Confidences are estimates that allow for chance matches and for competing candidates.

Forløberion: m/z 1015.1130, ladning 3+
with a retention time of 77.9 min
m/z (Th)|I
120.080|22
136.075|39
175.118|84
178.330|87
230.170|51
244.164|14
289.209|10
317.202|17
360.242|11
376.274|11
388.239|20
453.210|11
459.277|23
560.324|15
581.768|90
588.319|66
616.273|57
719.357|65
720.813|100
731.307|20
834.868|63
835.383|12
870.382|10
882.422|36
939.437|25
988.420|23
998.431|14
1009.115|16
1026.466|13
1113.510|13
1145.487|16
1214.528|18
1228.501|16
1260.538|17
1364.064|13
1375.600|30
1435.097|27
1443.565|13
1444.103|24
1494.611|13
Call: [TMT6plex]-SAAEMYGSSFDLDYDFQRDYYDR (prob. 99%)
Modified residues: a TMT 6/10/11-plex tag on the N-terminus; Molecular formula: C132[13C]4H188N31[15N]O46S; Theoretical neutral mass: 3042.3181 Da; Precursor error: -0.3 ppm; Share of listed intensity explained: 84%; Bond coverage: 16 of 22; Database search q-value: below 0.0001; Protein match: Isoform C1 of Heterogeneous nuclear ribonucleoproteins C1/C2 (HNRNPC, P07910-2); Species: Homo sapiens
Fragment assignments:
immonium F	120.080
immonium Y	136.075
y1	175.118
tag ion	230.170
a1	289.209
b1	317.202
a2	360.242
b2	388.239
y3	453.210
b3	459.277
a4	560.324
y8²⁺	581.768
b4	588.319
y4	616.273
b5	719.357
y10²⁺	720.813
y5	731.307
y12²⁺	834.868
y6-NH3	870.382
b6	882.422
b7	939.437
y7-NH3	998.431
parent-H2O³⁺	1009.115
b8	1026.466
b9	1113.510
y8-NH3	1145.487
b19²⁺	1214.528
y19²⁺	1228.501
y9-NH3	1260.538
y22²⁺	1364.064
b11	1375.600
b22²⁺	1435.097

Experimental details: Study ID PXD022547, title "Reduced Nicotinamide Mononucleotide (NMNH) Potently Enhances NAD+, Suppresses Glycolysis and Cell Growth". organism=Homo sapiens. The sample: material: cultured cells. Digested with trypsin. Fragmentation by HCD; spectra measured on Orbitrap Fusion Lumos.